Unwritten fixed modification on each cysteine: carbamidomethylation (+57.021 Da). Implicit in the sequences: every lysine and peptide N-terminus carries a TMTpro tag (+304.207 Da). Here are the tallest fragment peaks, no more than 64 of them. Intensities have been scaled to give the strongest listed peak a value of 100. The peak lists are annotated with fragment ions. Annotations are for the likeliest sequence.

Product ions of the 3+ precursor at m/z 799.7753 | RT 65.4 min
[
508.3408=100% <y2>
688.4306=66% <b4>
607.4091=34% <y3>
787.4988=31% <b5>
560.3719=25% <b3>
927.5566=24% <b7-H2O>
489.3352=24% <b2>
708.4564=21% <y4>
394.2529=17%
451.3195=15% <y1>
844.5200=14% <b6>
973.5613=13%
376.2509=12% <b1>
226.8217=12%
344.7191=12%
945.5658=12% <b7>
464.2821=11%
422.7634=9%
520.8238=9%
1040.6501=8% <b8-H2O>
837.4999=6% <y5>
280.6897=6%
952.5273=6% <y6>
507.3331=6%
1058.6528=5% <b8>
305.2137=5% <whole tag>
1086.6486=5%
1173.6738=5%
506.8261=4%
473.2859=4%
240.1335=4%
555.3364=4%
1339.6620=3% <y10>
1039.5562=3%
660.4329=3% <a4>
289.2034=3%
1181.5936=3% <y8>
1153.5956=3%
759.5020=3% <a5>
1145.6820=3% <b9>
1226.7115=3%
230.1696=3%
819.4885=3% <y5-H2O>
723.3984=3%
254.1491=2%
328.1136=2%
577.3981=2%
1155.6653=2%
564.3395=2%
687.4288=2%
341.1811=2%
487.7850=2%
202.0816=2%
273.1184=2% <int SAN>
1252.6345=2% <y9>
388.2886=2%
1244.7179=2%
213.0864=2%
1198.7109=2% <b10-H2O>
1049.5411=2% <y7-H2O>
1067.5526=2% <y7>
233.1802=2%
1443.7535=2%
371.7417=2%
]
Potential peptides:
  AIAQVGTISANS[+27.9949]DETVGK, 0.50
  AIAQVGTIS[+27.9949]ANSDETVGK, 0.40

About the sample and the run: The sample was digested using trypsin. Acquisition instrument: Orbitrap Fusion Lumos.